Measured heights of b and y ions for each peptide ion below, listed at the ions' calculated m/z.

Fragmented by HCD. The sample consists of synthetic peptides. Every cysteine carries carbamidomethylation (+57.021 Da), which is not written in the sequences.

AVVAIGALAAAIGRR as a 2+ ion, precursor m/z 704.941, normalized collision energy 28
(341.218 | 100) b4+
(175.119 | 97) y1+
(270.181 | 59) b3+
(955.580 | 52) y10+
(619.888 | 48) y13++
(171.113 | 43) b2+
(1234.763 | 34) b14+
(570.354 | 31) y12++
(714.437 | 25) y7+
(454.302 | 23) b5+
(534.835 | 20) y11++
(582.361 | 19) b7+
(643.400 | 15) y6+
(827.521 | 15) y8+
(478.293 | 13) y10++
(1068.664 | 13) y11+
(1139.701 | 12) y12+
(388.242 | 11) y3+
(511.324 | 11) b6+
(572.363 | 11) y5+
(898.558 | 10) y9+
(766.482 | 8) b9+
(669.422 | 7) y14++

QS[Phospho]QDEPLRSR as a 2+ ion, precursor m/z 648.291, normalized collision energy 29
(379.219 | 100) y6++
(628.389 | 51) y5+
(757.432 | 49) y6+
(500.762 | 44) y8++
(314.698 | 29) y5++
(262.151 | 17) y2+
(436.733 | 17) y7++
(175.119 | 15) y1+
(668.192 | 6) b5+
(539.150 | 5) b4+
(872.458 | 4) y7+

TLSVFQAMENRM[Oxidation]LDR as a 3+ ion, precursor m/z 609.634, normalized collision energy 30
(806.882 | 100) y13++
(713.832 | 34) y11++
(215.139 | 26) b2+
(763.366 | 14) y12++
(175.119 | 9) y1+
(640.298 | 9) y10++
(576.268 | 7) y9++
(302.171 | 4) b3+
(540.750 | 3) y8++
(863.424 | 3) y14++

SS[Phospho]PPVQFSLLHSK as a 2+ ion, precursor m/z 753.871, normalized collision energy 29
(626.856 | 100) y11++
(1155.652 | 39) y10+
(371.204 | 8) y3+
(959.531 | 8) y8+
(234.145 | 7) y2+
(831.472 | 7) y7+
(684.404 | 6) y6+
(484.288 | 4) y4+
(578.330 | 3) y10++
(147.113 | 2) y1+
(1058.599 | 2) y9+
(352.090 | 1) b3+

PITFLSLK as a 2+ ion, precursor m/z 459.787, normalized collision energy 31
(708.429 | 100) y6+
(821.513 | 31) y7+
(211.144 | 25) b2+
(347.229 | 24) y3+
(147.113 | 16) y1+
(460.313 | 16) y4+
(607.381 | 14) y5+
(260.197 | 10) y2+
(312.192 | 8) b3+
(659.376 | 2) b6+
(572.344 | 1) b5+